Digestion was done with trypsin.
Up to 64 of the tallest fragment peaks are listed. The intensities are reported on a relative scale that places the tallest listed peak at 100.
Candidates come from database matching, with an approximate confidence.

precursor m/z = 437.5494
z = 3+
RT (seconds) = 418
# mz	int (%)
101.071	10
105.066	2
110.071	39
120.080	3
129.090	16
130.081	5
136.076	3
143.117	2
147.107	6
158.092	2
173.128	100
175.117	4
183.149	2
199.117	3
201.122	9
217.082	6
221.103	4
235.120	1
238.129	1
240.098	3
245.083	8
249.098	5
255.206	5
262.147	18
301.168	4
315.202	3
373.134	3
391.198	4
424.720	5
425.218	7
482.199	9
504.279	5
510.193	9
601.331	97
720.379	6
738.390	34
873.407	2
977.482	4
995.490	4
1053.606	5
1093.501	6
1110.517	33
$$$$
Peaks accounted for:
101.071 → immonium Q
110.071 → immonium H
158.092 → y_1-NH3
173.128 → a_2
175.117 → y_1
201.122 → b_2
217.082 → int(ES)
235.120 → int(HP)
262.147 → y_2
301.168 → y_5²⁺
373.134 → int(DEQ)
391.198 → y_3
424.720 → y_7-H2O²⁺
425.218 → y_7-NH3²⁺
504.279 → y_4
510.193 → int(DEQH)
601.331 → y_5
720.379 → y_6-H2O
738.390 → y_6
977.482 → y_8-H2O
995.490 → y_8
1093.501 → y_9-NH3
1110.517 → y_9
Rank 1: SIDEQHPLESR
Reliability: 0.99
Mods: none; Chemical formula: C54H87N17O21; Calculated monoisotopic mass: 1309.6262 Da; Precursor mass error: +0.1 ppm; Intensity explained: 82%; Bonds covered: 8 of 10; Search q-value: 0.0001; Observed mass: 1309.626 Da